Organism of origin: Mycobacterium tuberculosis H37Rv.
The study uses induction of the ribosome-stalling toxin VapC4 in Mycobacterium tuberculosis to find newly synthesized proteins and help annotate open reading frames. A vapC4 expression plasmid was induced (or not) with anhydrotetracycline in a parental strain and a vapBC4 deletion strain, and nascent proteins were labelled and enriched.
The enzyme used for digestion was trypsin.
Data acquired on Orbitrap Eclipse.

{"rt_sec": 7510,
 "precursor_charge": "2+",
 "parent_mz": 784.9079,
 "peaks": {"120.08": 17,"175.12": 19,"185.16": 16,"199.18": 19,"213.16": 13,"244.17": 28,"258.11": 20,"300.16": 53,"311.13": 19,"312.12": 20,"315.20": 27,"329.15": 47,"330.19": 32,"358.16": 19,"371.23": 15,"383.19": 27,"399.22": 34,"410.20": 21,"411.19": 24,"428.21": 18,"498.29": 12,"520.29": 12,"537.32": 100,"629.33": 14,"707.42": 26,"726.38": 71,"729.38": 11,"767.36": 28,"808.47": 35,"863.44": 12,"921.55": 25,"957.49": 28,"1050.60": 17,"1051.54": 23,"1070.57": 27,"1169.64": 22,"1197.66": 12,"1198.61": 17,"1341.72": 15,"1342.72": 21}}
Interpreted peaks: y1 (175.12) | y5 (629.33) | y6 (726.38) | y7 (863.44) | b4 (371.23) | imm F (120.08)
Leading candidate: IGSLFSTHPPIEDR
Confidence in the match: fairly high
Mods: none
Precursor mass error: +1.1 ppm
Matched intensity: 15%
Bond coverage: 5 of 13
Protein: Protease HtpX homolog (htpX, P9WHS5)
Neutral mass: 1567.801 Da